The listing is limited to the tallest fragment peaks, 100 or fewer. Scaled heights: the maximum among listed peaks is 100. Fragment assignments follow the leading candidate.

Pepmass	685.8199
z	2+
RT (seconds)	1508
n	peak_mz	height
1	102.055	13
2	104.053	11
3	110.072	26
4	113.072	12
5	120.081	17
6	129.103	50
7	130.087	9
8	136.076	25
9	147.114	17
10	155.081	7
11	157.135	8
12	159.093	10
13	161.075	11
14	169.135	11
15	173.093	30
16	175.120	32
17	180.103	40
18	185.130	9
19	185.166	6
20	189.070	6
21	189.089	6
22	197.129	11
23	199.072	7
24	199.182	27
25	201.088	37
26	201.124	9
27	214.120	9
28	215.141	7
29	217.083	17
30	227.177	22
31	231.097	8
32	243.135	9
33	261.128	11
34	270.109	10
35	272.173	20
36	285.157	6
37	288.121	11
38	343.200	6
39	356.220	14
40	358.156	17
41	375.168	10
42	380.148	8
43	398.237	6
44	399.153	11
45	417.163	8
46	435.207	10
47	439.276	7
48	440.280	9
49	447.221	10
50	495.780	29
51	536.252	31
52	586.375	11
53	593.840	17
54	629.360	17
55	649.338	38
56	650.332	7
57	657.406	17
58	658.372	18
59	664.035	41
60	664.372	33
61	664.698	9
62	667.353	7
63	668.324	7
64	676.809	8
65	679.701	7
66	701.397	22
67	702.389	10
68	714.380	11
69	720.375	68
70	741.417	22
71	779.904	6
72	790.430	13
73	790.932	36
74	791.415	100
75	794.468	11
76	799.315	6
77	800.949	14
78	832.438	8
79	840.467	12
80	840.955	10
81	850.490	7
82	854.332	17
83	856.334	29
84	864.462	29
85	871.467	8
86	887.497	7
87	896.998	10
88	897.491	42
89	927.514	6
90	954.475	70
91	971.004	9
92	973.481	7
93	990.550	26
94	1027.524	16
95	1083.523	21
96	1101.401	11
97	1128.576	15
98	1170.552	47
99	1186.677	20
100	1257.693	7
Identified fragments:
175.120,y1
435.207,y3
536.252,y4
649.338,y5
720.375,y6
791.415,y7
954.475,y8
1083.523,y9
1170.552,y10
201.088,b2
288.121,b3
417.163,b4
270.109,b3-H2O
399.153,b4-H2O
173.093,a2
676.809,precursor-H2O(2+)
380.148,SEY internal
102.055,immonium E
104.053,immonium M
136.076,immonium Y
Putative peptide: AESEYAALTMER
Confidence in the match: near certain, 99%
Modifications: none
Precursor mass error: +5.0 ppm
Explained intensity: 34%
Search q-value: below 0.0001
Protein match: Efflux transporter, RND family, MFP subunit (DVU_2439, Q729B3)
Position in protein: 139-150
Species: Nitratidesulfovibrio vulgaris
Probable second peptide in the scan: GAITYYGSPTALR, charge 2, m/z 685.37; its peaks: b4 343.200, y7 701.397, y8 864.462, y9 1027.524, y10 1128.576

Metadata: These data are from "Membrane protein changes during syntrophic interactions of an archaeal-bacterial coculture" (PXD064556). Species in the dataset: Nitratidesulfovibrio vulgaris str. Hildenborough and Methanococcus maripaludis S2. Recorded for this sample: material: whole cells; medium: CCMA medium, anaerobic, 37 °C; time: stationary phase. Digestion protease: trypsin. Data were collected with HCD fragmentation on Orbitrap Exploris 480.